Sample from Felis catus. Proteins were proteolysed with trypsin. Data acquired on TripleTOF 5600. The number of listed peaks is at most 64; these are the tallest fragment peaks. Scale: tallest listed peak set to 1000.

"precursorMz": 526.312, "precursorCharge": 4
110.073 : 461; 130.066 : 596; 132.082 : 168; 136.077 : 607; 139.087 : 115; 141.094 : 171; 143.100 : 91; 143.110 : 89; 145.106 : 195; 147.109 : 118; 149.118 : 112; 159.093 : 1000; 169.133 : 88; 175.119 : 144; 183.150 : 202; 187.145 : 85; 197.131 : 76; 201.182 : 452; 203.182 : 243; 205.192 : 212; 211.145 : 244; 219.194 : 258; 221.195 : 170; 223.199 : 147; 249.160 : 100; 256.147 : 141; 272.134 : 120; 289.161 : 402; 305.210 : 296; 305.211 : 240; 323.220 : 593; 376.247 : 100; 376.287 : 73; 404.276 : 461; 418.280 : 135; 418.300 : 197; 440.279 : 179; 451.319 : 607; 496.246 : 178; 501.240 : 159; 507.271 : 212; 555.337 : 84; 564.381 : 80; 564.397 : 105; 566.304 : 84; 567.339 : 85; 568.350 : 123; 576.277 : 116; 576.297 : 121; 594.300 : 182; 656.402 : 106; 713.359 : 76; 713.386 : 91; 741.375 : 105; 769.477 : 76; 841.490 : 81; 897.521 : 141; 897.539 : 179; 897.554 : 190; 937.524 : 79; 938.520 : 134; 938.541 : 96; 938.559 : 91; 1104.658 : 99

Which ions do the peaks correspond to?
y1 +K(+304.21) 451.319, y2 +L 564.397, b1 +(+304.21)-L 418.300, b3 +HT 656.402, b4 +L 769.477, b5 +Q 897.539, b4-H2O^2+ 376.247, b5-H2O^2+ 440.279, immonium H 110.073, immonium W 159.093, cleaved tag 305.211

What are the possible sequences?
(+304.21)-LHTLQPWAWTLK(+304.21)
How sure: secure

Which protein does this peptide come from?
Transmembrane channel-like protein (TMC4, A0ABI8AJJ7), residues 132 to 143.

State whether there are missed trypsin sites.
No.

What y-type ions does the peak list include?
y1 and y2.